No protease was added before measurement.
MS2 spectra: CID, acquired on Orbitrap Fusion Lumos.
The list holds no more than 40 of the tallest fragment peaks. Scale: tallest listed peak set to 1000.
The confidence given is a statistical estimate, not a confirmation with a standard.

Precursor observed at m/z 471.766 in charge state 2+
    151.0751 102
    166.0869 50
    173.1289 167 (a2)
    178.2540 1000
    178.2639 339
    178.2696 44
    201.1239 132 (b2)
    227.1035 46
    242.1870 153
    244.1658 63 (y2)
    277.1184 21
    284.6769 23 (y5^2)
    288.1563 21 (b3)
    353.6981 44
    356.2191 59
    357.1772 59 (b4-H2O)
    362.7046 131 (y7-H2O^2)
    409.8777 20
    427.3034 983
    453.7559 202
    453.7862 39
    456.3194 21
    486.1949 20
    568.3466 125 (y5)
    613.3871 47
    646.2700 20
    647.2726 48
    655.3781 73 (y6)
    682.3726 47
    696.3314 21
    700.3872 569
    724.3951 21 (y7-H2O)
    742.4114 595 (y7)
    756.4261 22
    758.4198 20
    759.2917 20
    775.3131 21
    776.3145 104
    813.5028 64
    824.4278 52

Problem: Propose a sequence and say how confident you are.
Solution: SLSSPLNPK
Confidence in the match: 99%

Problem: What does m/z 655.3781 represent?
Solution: The ion observed at m/z 655.3781 is y6. It represents the last 6 residues (SPLNPK), charge 1+.

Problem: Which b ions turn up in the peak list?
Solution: b2 and b3.

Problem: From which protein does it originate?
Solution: Tyrosine-protein kinase BAZ1B (BAZ1B, Q9UIG0), residues 327 to 335.